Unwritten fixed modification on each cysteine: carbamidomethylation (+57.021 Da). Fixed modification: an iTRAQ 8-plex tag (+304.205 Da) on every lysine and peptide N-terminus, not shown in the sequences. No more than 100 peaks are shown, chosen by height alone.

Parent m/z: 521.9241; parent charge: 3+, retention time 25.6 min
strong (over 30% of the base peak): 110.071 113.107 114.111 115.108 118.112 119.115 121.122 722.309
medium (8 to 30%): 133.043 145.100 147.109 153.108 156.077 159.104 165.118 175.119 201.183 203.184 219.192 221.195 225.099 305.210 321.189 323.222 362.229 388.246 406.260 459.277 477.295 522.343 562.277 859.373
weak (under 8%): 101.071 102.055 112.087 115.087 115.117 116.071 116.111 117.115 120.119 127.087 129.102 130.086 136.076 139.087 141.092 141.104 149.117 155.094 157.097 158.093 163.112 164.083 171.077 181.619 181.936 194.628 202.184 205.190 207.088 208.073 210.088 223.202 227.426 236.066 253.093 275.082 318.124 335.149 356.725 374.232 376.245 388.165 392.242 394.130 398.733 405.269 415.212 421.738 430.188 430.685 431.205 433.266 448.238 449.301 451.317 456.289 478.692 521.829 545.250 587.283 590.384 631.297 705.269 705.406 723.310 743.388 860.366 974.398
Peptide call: TALN(+0.98)HCNLCR
Match confidence: very high, 99%
Lower-ranked matches: none
Chemical formula: C56[13C]7H106N21[15N]O20S2
Share of listed intensity explained: 61%
Bond coverage: 9 of 9
Neutral mass: 1562.750 Da
Annotated peaks:
110.071: H immonium
112.087: R-NH3 immonium
113.107: tag reporter
114.111: tag reporter
115.108: tag reporter
115.117: tag reporter
116.111: tag reporter
117.115: tag reporter
118.112: tag reporter
119.115: tag reporter
120.119: tag reporter
121.122: tag reporter
133.043: C(cam) immonium
158.093: y1-NH3
175.119: y1
318.124: y2-NH3
335.149: y2
388.165: int. CNL
406.260: b1
421.738: b5^2
430.188: y6^2
431.205: y3-NH3
448.238: y3
449.301: a2
477.295: b2
545.250: y4-NH3
562.277: y4
590.384: b3
705.269: y5-NH3
705.406: b4
722.309: y5
723.310: y5+i
859.373: y6
974.398: y7

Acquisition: In terms of species, the sample is from Capra hircus. Recorded for this sample: strain: Anhui white goat; material: ovary; itraq mix: prepubertal and pubertal ovaries. Enzyme: trypsin. Mass spectrometer: Q Exactive HF.